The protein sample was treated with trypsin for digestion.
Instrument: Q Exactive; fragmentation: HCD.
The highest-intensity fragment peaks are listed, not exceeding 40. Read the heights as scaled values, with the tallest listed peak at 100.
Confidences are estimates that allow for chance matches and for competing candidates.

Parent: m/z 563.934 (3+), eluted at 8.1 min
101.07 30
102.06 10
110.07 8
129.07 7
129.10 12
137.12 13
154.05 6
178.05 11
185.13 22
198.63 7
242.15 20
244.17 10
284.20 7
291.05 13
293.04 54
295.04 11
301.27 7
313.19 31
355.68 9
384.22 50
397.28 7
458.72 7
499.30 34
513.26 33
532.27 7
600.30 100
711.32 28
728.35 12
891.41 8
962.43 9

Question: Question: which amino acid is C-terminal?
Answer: It is arginine (R).

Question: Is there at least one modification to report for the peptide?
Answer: The answer is yes: a heavy SILAC label on K2 and a heavy SILAC label on R17.

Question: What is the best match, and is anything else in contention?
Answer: EK(+8)EHASGSGAQSEAAGR(+10)
Est. probability: 98%

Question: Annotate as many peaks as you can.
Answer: y1 (185.13) | y2 (242.15) | y3 (313.19) | y4 (384.22) | y5 (513.26) | y6 (600.30) | y7 (728.35) | b4 (532.27) | b9 (891.41) | b10 (962.43) | y7-17 (711.32) | y7-18(2+) (355.68) | a1 (102.06) | internal GA (129.07) | imm Q (101.07) | imm H (110.07)

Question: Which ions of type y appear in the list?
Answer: y1, y2, y3, y4, y5, y6 and y7.

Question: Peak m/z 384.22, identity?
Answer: Ion: y4. m/z: 384.22. Corresponds to the last 4 residues (AAGR), charge 1+.